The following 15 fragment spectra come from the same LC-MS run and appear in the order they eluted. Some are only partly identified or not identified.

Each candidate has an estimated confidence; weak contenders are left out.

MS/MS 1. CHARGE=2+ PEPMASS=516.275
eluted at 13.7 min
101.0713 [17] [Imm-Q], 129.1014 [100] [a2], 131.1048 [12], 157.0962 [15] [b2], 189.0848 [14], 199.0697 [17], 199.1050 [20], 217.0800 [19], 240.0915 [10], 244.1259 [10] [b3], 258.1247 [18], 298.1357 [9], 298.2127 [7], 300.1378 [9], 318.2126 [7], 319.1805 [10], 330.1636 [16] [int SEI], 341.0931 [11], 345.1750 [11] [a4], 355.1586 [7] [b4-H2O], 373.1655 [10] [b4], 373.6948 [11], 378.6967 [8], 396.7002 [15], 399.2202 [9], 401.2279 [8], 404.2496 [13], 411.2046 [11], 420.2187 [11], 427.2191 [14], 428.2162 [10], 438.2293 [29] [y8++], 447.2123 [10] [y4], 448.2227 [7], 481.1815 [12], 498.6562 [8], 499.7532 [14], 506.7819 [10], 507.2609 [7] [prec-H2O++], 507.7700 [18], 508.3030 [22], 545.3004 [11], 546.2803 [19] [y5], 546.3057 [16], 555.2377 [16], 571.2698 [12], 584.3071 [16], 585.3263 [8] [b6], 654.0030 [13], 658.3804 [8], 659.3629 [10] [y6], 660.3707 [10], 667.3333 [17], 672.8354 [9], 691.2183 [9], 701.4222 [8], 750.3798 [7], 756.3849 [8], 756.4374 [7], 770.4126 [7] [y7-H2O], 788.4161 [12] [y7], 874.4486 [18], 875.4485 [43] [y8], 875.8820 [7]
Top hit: GVSEIVQN[+0.9840]GK - 85%; or GVSEIVQ[+0.9840]NGK - 10%

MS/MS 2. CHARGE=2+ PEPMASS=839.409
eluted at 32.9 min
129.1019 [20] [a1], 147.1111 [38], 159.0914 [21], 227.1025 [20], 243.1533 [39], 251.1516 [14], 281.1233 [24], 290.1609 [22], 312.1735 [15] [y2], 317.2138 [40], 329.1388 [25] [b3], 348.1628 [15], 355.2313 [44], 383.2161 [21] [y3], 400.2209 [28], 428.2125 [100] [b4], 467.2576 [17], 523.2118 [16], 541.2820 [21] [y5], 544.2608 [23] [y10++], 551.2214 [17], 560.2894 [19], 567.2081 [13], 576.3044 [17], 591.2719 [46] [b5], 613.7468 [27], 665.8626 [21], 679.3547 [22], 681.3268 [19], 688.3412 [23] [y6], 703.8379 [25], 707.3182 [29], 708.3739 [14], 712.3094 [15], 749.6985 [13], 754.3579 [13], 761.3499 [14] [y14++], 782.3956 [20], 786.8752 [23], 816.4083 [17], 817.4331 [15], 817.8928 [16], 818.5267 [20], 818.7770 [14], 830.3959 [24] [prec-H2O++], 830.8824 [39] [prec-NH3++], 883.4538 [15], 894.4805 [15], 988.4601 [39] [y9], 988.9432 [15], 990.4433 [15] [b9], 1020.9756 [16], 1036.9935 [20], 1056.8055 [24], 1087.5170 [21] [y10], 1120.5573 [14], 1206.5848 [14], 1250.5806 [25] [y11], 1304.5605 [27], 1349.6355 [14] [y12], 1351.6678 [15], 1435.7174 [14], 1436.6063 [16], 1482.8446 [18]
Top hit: [+43.0058]-LGDVYVNDAFGTAHR - 90%

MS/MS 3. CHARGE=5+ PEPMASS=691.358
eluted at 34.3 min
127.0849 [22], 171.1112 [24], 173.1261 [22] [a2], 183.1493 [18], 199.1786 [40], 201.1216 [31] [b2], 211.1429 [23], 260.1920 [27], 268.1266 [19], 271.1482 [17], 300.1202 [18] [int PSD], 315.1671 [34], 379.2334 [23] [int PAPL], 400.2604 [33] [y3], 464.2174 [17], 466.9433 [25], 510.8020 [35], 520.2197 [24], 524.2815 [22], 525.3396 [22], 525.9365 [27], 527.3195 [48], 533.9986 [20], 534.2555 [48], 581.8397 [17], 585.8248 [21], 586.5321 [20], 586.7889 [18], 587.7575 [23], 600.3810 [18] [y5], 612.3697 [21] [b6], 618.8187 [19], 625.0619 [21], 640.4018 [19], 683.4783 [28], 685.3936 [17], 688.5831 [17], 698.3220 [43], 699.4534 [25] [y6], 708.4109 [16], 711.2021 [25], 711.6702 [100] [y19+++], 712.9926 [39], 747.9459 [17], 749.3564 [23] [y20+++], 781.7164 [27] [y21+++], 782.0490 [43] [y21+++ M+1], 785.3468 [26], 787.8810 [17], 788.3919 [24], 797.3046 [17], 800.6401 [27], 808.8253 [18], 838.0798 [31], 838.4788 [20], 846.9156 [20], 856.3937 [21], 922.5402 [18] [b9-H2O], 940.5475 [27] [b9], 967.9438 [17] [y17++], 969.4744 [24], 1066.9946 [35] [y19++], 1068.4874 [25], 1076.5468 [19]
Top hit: VTGIQLLNTPAPLPTSC[+57.0215]NPSDMSHGYVTVKPR as its M+2 isotope - 90%

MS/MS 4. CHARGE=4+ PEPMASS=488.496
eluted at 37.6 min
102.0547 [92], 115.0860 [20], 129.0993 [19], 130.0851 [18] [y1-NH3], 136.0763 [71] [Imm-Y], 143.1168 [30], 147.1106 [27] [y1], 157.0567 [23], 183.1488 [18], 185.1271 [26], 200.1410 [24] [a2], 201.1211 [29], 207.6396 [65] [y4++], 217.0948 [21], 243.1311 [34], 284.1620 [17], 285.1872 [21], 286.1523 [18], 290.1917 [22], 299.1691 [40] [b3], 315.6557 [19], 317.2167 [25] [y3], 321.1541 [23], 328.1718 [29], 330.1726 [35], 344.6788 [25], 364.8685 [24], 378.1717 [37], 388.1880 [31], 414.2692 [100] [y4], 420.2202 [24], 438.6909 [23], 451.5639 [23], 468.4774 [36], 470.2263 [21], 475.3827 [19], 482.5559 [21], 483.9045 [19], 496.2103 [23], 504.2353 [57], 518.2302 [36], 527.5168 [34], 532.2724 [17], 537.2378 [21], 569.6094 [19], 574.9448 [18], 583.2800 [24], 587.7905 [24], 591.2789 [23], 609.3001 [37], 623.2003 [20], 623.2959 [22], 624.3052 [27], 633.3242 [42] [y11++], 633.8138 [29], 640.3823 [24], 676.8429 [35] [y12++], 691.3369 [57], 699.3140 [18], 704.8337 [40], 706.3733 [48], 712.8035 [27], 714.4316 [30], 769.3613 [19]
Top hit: INAWNSPTLPIYEPGLK with a calcium ion in place of two protons (+37.947 Da); the site is not settled - 40%; or another sequence or form - 60%

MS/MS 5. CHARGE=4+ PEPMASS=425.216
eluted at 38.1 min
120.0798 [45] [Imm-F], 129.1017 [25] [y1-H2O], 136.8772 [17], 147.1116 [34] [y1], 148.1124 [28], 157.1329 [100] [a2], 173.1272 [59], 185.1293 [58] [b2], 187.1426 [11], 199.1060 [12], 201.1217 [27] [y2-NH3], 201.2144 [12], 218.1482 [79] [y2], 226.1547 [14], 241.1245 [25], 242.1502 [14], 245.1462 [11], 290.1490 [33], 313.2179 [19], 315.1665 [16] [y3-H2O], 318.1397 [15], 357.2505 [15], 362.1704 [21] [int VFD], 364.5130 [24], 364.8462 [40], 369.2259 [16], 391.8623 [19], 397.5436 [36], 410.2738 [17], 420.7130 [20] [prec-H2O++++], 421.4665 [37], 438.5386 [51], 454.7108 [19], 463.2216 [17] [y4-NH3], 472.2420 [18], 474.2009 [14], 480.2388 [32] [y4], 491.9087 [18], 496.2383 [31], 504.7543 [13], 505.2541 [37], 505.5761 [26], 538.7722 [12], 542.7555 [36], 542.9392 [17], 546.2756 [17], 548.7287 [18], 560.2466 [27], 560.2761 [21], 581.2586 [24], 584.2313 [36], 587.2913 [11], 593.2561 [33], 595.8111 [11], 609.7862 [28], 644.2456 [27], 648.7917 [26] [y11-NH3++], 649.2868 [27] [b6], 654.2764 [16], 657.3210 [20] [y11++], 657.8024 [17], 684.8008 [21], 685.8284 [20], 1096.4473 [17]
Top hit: ALTVPELTQQVFDAK + a potassium ion in place of a proton (+37.956 Da) (site open) - 35%; or another sequence or form - 65%

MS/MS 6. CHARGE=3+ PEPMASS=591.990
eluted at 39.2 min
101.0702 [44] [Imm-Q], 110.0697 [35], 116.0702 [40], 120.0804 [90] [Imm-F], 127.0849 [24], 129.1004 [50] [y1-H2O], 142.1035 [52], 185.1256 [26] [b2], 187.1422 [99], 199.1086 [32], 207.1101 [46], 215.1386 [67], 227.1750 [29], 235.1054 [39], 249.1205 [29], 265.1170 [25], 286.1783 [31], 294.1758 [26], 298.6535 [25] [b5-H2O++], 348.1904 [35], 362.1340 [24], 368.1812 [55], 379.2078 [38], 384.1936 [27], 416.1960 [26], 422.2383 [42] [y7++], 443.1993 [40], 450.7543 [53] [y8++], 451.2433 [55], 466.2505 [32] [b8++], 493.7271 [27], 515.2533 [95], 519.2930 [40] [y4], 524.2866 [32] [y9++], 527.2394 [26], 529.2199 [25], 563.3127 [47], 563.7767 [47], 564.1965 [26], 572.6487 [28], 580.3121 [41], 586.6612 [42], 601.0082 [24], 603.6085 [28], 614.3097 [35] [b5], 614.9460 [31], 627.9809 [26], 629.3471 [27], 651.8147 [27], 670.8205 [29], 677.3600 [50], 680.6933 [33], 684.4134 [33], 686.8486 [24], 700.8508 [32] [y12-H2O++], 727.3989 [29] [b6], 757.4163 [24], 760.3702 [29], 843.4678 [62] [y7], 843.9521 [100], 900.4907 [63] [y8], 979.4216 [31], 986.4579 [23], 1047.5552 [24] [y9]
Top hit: IAK[+43.0058]EEIFGPVQQIMK - 35%; or another sequence or form - 65%

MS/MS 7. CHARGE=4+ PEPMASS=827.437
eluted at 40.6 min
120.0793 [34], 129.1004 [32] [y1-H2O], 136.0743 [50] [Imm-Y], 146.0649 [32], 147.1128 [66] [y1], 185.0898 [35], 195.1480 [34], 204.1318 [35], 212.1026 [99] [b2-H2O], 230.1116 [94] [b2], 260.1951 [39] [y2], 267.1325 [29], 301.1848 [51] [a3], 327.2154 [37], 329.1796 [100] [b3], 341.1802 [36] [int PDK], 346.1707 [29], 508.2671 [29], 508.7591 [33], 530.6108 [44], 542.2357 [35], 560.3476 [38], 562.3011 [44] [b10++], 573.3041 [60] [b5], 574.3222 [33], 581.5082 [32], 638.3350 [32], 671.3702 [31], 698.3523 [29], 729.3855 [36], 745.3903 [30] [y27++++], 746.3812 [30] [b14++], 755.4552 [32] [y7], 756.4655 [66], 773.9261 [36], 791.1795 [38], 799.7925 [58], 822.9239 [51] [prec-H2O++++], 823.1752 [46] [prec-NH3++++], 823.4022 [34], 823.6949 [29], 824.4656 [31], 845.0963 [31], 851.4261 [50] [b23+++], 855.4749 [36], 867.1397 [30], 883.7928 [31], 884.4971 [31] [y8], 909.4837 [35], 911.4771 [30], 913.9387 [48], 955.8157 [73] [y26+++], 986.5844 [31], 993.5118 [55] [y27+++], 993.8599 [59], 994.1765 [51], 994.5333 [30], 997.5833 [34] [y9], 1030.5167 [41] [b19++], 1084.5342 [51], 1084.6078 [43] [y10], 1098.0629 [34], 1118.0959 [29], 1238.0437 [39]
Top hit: [+43.0058]-SVVLMSHLGRPDGVPMPDKYSLEPVAVELK - 40%; or another sequence or form - 60%

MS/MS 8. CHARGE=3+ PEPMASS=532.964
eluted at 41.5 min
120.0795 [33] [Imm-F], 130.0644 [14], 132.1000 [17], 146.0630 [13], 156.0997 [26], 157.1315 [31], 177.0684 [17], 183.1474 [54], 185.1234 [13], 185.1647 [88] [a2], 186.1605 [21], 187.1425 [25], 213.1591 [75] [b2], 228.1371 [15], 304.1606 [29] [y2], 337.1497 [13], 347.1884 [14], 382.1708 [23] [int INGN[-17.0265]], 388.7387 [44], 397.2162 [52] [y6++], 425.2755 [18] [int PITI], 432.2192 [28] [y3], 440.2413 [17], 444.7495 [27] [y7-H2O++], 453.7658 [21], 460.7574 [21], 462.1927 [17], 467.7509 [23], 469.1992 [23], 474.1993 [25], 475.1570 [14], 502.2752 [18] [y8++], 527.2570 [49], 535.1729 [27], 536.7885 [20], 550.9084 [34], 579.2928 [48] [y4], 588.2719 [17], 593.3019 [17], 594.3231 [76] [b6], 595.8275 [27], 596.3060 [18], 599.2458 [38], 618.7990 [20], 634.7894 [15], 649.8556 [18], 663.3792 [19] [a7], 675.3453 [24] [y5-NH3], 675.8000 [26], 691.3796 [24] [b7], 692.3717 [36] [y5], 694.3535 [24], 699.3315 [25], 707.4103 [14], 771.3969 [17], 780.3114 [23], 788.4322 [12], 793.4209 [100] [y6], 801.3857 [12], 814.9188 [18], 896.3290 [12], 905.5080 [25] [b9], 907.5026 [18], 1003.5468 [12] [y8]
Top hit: LVINGN[-17.0265]PITIFQER - 35%; or LVIN[-17.0265]GNPITIFQER - 35%; or another sequence or form - 30%

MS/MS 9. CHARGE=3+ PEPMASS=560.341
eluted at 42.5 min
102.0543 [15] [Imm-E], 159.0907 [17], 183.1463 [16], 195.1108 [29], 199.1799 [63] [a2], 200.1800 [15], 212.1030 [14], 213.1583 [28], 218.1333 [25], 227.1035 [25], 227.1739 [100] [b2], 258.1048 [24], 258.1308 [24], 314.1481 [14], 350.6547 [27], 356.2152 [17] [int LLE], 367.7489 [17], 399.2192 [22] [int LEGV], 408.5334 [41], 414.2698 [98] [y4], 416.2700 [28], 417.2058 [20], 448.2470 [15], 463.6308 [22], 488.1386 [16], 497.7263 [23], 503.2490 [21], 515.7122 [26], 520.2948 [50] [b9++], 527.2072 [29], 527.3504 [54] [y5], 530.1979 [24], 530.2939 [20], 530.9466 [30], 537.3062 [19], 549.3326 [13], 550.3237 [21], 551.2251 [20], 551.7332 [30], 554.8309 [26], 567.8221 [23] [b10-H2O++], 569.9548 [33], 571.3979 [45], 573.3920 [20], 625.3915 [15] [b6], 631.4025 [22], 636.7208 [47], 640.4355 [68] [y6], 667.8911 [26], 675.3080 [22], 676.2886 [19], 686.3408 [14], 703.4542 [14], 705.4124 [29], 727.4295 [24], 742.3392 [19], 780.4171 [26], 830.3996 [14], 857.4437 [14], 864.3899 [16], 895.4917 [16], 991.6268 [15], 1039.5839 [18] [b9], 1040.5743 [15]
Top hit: LLLEGVENK[+43.0058]LIPGLK - 40%; or another sequence or form - 60%

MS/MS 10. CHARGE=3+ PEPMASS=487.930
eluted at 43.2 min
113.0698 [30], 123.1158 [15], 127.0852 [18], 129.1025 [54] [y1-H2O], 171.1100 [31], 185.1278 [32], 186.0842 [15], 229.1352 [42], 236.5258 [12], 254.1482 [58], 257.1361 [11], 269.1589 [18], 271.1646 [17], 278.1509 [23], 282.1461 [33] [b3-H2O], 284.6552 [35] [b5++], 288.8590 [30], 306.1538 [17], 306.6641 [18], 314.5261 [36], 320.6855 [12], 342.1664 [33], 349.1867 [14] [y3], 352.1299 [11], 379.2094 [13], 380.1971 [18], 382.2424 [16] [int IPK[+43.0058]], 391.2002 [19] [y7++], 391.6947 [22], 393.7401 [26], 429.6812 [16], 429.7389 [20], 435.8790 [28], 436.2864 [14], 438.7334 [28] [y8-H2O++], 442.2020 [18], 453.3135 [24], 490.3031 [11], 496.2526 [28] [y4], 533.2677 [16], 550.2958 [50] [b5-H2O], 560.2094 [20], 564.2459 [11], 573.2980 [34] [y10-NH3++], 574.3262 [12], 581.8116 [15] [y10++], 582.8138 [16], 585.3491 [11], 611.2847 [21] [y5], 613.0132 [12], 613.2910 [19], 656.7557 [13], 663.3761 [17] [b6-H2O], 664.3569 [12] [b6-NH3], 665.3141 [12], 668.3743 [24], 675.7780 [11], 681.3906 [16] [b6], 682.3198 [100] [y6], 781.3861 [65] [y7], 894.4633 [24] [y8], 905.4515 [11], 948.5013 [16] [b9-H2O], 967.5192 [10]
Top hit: EGIPK[+43.0058]LVADFMAK - 85%; or [+43.0058]-EGIPKLVADFMAK - 5%

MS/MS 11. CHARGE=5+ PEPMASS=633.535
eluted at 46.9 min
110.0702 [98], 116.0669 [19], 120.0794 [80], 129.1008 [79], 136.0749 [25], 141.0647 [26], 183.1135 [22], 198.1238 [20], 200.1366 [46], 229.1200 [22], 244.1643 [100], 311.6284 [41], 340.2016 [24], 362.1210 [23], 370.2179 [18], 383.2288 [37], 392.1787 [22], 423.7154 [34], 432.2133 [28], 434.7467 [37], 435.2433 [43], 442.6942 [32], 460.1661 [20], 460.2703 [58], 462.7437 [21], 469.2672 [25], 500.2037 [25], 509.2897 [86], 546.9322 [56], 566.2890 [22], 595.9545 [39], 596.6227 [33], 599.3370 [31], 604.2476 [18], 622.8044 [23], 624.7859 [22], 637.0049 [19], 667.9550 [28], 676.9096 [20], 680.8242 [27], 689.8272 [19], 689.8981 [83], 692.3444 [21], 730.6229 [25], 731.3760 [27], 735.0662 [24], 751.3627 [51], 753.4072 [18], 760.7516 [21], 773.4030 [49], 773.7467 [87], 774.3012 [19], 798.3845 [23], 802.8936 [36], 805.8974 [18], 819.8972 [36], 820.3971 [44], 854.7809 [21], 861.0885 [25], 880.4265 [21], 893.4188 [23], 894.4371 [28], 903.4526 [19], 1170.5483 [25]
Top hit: unidentified

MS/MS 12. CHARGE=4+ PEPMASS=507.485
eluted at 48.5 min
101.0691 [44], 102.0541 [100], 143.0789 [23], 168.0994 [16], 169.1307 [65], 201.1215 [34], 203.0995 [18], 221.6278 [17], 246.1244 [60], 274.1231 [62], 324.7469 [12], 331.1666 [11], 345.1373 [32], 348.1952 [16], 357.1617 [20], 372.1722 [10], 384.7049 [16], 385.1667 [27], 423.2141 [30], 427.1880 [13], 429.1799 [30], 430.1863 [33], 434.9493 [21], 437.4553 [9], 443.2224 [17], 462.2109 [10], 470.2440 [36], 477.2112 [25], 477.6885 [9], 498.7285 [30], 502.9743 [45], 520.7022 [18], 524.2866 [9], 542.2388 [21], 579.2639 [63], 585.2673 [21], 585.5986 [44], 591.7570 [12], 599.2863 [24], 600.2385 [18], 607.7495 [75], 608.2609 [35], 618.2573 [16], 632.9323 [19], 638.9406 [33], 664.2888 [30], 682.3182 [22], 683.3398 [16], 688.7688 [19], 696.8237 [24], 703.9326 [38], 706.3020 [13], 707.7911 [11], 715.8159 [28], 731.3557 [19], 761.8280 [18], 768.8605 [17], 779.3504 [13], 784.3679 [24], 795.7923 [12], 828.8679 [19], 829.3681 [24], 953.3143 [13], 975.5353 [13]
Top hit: no reliable match

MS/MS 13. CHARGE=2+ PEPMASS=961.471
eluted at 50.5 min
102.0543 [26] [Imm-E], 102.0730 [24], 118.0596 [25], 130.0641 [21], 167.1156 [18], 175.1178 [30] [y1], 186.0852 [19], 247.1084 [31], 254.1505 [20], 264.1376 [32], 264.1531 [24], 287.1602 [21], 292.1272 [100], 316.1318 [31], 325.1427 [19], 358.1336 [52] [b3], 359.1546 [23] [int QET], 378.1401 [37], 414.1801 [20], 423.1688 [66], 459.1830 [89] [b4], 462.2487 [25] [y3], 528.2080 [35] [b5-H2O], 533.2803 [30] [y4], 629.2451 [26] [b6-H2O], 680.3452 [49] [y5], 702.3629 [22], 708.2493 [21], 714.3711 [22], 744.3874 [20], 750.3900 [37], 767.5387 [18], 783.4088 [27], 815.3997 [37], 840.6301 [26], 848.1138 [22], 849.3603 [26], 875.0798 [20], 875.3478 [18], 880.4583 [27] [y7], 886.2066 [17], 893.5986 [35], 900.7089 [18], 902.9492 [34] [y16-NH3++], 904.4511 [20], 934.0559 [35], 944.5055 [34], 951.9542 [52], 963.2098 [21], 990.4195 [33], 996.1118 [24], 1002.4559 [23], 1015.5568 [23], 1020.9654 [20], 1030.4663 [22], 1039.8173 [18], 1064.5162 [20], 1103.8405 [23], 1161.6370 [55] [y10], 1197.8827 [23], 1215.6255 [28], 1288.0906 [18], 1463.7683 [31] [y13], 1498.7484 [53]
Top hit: [+43.0058]-GQETSTNPIASIFAWTR - 85%; or another sequence or form - 15%

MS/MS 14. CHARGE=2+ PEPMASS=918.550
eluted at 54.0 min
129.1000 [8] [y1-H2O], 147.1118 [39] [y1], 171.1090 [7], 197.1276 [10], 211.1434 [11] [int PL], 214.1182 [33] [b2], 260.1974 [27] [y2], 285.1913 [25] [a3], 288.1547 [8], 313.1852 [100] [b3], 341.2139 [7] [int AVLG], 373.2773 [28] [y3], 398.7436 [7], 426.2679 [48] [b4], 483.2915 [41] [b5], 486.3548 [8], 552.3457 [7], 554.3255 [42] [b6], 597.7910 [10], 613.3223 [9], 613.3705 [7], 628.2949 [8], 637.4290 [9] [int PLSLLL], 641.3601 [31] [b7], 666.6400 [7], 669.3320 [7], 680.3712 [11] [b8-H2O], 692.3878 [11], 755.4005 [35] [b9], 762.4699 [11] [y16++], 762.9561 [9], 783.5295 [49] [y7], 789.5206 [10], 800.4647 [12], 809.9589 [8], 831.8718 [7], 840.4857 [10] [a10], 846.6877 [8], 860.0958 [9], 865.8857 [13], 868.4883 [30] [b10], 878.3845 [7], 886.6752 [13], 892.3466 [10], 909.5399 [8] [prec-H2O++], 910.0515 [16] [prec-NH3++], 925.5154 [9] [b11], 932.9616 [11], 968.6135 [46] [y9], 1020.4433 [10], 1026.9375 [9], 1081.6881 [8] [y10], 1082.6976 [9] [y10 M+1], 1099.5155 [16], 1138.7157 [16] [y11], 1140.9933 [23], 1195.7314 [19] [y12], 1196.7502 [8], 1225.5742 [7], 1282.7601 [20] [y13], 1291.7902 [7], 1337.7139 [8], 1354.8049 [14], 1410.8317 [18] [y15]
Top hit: [+43.0058]-VAVLGASGGIGQPLSLLLK - 90%

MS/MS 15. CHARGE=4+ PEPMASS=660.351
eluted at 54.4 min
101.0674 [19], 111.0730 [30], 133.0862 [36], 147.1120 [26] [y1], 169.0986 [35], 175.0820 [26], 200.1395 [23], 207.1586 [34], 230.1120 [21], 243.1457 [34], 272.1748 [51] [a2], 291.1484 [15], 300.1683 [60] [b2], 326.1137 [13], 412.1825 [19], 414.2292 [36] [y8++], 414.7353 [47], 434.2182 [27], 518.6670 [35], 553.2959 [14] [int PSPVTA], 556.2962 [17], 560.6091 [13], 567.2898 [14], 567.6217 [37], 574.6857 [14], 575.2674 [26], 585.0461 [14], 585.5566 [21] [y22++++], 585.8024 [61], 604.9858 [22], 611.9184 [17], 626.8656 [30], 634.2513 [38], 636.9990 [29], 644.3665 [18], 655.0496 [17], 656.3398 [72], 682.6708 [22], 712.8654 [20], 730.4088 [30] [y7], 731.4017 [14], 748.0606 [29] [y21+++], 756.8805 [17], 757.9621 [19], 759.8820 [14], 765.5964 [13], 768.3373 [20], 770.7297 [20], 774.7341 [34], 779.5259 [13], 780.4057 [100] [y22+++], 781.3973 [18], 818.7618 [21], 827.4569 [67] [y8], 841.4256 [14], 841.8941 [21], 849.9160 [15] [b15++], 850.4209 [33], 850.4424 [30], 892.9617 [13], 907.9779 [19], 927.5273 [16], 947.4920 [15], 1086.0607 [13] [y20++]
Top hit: WLPAGDALLQMITIHLPSPVTAQK with a potassium ion in place of a proton (+37.956 Da); the site is not settled - 40%; or another sequence or form - 60%

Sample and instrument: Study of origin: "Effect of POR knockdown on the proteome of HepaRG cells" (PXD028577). The sample derives from Homo sapiens. Proteomic effects of CRISPR/Cas9-mediated POR knockdown in the human hepatic cell line HepaRG were studied. Two independent POR knockdown lines were compared with a vector control line using label-free LC-MS/MS, with three biological replicates each. enzyme=trypsin. The instrument was 6550 iFunnel Q-TOF LC/MS.